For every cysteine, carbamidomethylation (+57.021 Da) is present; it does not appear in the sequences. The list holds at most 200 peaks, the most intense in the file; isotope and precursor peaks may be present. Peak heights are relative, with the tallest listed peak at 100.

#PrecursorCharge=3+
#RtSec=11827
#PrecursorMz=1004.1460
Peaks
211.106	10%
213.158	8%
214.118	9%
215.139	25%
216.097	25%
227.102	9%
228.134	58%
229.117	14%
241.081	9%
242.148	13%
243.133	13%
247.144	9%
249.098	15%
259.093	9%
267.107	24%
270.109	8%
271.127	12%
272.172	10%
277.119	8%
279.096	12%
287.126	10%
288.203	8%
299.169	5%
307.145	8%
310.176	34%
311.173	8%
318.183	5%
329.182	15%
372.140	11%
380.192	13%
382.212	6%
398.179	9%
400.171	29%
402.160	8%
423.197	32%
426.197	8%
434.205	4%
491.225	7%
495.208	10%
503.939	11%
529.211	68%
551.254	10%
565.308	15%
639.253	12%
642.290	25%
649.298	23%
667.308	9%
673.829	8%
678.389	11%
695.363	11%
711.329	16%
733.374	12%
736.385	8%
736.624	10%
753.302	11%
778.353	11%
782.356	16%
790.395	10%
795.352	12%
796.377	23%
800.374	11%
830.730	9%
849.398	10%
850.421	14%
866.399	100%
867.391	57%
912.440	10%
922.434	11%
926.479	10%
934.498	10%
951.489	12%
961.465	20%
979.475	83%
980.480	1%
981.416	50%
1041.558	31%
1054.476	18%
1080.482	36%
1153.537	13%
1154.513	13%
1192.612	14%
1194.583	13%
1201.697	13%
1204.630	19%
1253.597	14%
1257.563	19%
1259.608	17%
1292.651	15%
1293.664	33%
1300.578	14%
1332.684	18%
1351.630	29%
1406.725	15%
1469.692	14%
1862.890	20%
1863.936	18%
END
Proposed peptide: EHLESAQAIYDVLLQM[Oxidation]VDEDSQAVYK (very likely, 90%)
Modified residues: oxidation on M16; Precursor error: -3.8 ppm; Intensity explained: 27%; Bonds covered: 12 of 25; Protein's organism: Schistosoma mansoni; Precursor neutral mass: 3009.416 Da
Identified fragments: 249.098 [b2-H2O], 267.107 [b2], 299.169 [int(QAV)], 310.176 [y2], 380.192 [b3], 398.179 [b7++], 402.160 [int(DSQA)], 491.225 [b4-H2O], 649.298 [b6-H2O], 667.308 [b6], 695.363 [y6], 795.352 [b7], 866.399 [b8], 951.489 [a9], 961.465 [b9-H2O], 979.475 [b9], 980.480 [b9 isotope], 1054.476 [y9], 1153.537 [y10], 1257.563 [b11], 1300.578 [y11]

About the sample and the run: The sample was taken from Schistosoma mansoni. Recorded for this sample: material: male head; time: adult, 45 days after mouse infection; sex: male. Proteolysis: trypsin.